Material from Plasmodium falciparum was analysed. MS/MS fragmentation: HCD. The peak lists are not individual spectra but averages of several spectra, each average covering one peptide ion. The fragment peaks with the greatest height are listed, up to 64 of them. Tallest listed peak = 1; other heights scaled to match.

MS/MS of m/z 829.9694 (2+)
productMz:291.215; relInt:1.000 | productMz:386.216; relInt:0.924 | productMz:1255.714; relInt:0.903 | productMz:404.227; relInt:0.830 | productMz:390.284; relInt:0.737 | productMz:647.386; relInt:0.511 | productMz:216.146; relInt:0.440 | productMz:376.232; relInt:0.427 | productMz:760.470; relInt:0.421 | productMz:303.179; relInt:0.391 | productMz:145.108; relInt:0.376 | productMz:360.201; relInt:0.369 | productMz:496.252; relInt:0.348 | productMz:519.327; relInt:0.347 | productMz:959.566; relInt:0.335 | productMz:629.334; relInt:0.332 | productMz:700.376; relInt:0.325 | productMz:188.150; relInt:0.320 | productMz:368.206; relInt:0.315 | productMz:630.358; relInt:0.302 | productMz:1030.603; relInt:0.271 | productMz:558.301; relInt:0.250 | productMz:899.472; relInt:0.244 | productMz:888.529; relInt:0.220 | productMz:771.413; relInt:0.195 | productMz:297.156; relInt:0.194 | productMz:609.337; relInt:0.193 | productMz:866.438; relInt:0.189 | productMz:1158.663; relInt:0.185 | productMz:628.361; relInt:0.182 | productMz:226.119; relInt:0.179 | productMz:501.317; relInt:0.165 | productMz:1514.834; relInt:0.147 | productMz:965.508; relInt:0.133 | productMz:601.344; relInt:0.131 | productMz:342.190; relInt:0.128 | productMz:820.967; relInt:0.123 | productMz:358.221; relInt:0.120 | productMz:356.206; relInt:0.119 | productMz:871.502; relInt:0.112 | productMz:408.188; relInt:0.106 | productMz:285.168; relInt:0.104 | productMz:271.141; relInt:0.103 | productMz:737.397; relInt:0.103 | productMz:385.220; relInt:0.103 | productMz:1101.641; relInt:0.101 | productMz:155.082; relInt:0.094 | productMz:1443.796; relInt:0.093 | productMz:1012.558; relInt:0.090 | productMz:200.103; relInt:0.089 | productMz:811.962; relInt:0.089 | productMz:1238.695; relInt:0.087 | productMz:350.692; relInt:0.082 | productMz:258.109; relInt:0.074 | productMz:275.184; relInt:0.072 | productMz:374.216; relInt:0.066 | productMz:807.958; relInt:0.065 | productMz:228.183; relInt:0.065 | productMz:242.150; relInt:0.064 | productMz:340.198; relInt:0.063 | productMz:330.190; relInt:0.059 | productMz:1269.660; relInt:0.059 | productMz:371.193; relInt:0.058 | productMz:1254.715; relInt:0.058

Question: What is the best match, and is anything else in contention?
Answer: [+144.1021]-ASTPGAAAQIQEVK[+144.1021]
Reliability: 0.99

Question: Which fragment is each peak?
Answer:
291.215	y1 +K[+144.1021]
390.284	y2 +V
519.327	y3 +E
647.386	y4 +Q
760.470	y5 +I
888.529	y6 +Q
959.566	y7 +A
1030.603	y8 +A
1101.641	y9 +A
1158.663	y10 +G
1255.714	y11 +P
628.361	y11^2
1443.796	y13 +ST
216.146	b1 +[+144.1021]-A
303.179	b2 +S
404.227	b3 +T
558.301	b5 +PG
629.334	b6 +A
700.376	b7 +A
771.413	b8 +A
899.472	b9 +Q
1012.558	b10 +I
1269.660	b12 +QE
501.317	y3-H2O
630.358	y4-NH3
871.502	y6-NH3
1238.695	y11-NH3
285.168	b2-H2O
386.216	b3-H2O
188.150	a1
275.184	a2
376.232	a3
601.344	a6
820.967	parent-H2O^2
155.082	int. PG
200.103	int. AQ
226.119	int. PGA
242.150	int. QI
258.109	int. QE
271.141	int. AAQ
297.156	int. PGAA
371.193	int. IQE
496.252	int. PGAAAQ
145.108	tag ion

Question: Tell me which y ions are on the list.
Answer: y1, y2, y3, y4, y5, y6, y7, y8, y9, y10, y11 and y13.

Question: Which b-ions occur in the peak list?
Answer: b1, b2, b3, b5, b6, b7, b8, b9, b10 and b12.

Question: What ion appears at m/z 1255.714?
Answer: Ion: y11. m/z: 1255.714. Corresponds to the last 11 residues (PGAAAQIQEVK), charge 1+.